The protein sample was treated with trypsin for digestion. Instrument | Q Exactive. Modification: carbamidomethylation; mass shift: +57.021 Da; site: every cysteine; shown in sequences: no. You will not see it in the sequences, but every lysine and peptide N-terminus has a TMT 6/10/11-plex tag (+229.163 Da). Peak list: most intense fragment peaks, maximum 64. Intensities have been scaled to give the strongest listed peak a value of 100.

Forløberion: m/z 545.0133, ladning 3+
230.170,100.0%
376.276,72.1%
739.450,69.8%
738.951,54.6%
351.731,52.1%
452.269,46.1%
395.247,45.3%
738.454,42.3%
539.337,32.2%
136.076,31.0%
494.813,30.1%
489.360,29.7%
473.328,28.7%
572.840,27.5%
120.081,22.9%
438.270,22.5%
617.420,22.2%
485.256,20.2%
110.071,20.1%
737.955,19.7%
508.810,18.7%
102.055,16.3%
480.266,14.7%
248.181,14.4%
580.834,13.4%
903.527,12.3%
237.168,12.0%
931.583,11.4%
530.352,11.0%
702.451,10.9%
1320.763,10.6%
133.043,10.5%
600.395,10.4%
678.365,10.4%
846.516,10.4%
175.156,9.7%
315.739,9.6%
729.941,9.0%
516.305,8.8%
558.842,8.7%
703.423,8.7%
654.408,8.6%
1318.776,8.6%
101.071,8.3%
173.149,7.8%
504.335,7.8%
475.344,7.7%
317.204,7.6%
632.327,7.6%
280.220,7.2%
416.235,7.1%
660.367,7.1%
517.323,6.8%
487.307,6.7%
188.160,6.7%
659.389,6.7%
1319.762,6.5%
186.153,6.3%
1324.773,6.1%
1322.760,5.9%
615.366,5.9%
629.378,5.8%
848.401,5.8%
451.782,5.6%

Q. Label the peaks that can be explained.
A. 376.276 y1 +K, 489.360 y2 +L, 617.420 y3 +Q, 931.583 y6 +SNI, 702.451 b2 +KD, 351.731 b2^2+, 395.247 b3^2+ +S, 903.527 b4 +N, 452.269 b4^2+, 508.810 b5^2+ +I, 572.840 b6^2+ +Q, 629.378 b7^2+ +L, 600.395 y3-NH3, 539.337 prec-NH3^3+, 101.071 immonium Q, 230.170 tag ion

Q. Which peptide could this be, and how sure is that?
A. KDSNIQLK
Conf.: secure, 99%
Competing matches: none close

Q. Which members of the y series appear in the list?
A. y1, y2, y3 and y6.

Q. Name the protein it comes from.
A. Transferrin-like domain-containing protein (LOC477072, A0A8I3SCJ9), residues 123 to 130 (not unique: other genes encoding it, 1).

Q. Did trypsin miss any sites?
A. Cleavage did not occur after K1; the total is 1.

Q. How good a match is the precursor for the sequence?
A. Calc. m/z 545.0132, error +0.1 ppm.